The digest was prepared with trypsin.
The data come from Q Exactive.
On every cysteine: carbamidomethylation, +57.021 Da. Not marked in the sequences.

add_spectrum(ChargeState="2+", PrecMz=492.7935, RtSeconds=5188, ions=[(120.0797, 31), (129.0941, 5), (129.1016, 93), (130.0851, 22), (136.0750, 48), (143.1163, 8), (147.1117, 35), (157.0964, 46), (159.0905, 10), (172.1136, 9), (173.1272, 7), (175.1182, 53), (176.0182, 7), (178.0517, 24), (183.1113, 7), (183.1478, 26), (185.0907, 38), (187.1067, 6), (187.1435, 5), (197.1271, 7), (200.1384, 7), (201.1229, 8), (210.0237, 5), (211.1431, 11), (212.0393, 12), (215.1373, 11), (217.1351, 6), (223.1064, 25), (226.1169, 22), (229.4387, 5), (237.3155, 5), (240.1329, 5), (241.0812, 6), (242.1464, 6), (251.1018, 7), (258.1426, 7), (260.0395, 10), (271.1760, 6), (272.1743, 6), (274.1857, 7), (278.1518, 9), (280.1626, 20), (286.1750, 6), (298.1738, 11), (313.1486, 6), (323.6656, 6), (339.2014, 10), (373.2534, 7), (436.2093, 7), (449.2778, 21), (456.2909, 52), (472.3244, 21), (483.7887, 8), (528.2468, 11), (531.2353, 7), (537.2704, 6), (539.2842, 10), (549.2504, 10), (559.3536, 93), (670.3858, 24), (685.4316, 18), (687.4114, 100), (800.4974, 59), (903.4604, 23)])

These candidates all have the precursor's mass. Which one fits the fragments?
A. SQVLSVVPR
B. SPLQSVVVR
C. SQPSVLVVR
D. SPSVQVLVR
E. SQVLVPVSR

Best fit: B
Matched b and y fragment ions: 3 for A, 10 for B, 5 for C, 5 for D and 2 for E.

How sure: 99%
Assigned peaks: 175.1182 = y1, 274.1857 = y2, 373.2534 = y3, 472.3244 = y4, 559.3536 = y5, 687.4114 = y6, 800.4974 = y7, 449.2778 = y8^2, 185.0907 = b2, 298.1738 = b3, 271.1760 = y5-H2O^2, 670.3858 = y6-NH3, 280.1626 = b3-H2O, 157.0964 = a2, 483.7887 = precursor-H2O^2, 183.1478 = int(PL-CO), 187.1067 = int(SV), 211.1431 = int(PL), 242.1464 = int(LQ), 286.1750 = int(SVV), 339.2014 = int(PLQ)